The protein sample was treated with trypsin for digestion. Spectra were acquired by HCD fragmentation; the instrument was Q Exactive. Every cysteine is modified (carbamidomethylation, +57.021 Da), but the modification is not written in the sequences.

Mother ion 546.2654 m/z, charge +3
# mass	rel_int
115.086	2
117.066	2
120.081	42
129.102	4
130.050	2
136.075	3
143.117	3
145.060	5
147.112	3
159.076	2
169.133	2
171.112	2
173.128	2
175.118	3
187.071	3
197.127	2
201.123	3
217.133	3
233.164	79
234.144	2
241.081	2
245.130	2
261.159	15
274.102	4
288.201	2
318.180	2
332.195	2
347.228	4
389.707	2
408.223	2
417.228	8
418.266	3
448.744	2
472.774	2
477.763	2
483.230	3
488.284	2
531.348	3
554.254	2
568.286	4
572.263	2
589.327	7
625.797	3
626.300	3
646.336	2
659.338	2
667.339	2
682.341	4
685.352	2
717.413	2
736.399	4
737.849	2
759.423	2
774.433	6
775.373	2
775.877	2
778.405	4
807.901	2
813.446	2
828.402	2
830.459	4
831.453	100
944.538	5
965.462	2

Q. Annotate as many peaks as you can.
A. a2 (117.07), imm. F (120.08), y1-H2O (129.10), imm. Y (136.08), b2 (145.06), y1 (147.11), y2 (234.14), b3 (274.10), y7++ (483.23), y9++ (568.29), y10++ (625.80), y10++ 13C (626.30), y11++ (682.34), y13++ (775.37), y13++ 13C (775.88), y6 (828.40), y7 (965.46)

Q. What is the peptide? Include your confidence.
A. SGEIDGIHYFFHSK (highly likely, 90%)

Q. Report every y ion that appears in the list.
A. y1, y2, y6, y7, y9, y10, y11 and y13.

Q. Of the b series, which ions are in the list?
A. b2 and b3.

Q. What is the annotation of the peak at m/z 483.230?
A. Peak at m/z 483.230, assigned y7++: the last 7 residues (HYFFHSK), charge 2+.